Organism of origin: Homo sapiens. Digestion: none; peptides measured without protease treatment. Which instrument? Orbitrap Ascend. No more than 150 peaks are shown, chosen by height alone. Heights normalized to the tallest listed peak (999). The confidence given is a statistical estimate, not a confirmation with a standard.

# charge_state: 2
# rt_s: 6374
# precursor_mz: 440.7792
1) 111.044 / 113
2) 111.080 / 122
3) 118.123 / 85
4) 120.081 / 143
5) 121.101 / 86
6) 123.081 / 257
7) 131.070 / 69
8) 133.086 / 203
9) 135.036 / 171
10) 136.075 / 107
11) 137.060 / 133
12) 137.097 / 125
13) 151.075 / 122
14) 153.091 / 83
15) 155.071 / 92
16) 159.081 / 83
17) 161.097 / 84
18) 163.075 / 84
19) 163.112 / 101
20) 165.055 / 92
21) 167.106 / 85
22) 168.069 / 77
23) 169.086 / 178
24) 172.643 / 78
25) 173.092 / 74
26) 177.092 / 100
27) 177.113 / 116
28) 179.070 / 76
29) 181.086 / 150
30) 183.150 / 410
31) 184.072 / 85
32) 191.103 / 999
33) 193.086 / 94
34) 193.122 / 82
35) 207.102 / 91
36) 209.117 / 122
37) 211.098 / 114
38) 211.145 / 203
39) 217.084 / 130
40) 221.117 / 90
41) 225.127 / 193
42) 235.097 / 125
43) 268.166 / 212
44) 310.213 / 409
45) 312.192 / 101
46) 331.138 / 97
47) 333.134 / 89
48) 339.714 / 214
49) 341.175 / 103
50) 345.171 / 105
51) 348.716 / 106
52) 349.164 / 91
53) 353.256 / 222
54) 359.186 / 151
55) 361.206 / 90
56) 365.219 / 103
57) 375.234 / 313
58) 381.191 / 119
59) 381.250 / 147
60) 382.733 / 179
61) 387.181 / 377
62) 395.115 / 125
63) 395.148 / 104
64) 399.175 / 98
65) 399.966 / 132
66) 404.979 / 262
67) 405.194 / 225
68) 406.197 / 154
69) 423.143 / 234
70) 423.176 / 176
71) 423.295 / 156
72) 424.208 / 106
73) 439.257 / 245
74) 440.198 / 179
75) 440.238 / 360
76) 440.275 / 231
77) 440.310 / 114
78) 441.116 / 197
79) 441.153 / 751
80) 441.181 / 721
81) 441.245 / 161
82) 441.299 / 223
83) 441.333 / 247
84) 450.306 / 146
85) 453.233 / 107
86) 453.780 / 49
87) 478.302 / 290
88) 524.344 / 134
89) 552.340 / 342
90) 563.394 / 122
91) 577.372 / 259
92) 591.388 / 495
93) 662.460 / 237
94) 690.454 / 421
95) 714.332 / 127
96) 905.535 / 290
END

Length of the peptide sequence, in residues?
It contains 9 residues.

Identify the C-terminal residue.
Alanine [A].

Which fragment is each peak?
191.103: y2 +TA, 211.145: b2 +LP, 268.166: b3 +G, 381.250: b4 +L, 478.302: b5 +P, 591.388: b6 +L, 690.454: b7 +V, 173.092: y2-H2O, 183.150: a2, 353.256: a4, 450.306: a5, 563.394: a6, 662.460: a7, 310.213: internal PLV, 365.219: internal PGLP, 423.295: internal LPLV, 577.372: internal PGLPLV

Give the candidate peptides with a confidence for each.
LPGLPLVTA
P(correct): 98%
Next best: none in contention

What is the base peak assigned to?
That peak, m/z 191.103, is y2: the last 2 residues (TA), charge 1+.

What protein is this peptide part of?
Protein SON (SON, P18583), residues 479 to 487.

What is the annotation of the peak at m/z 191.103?
It is y2 at m/z 191.103: the last 2 residues (TA), charge 1+.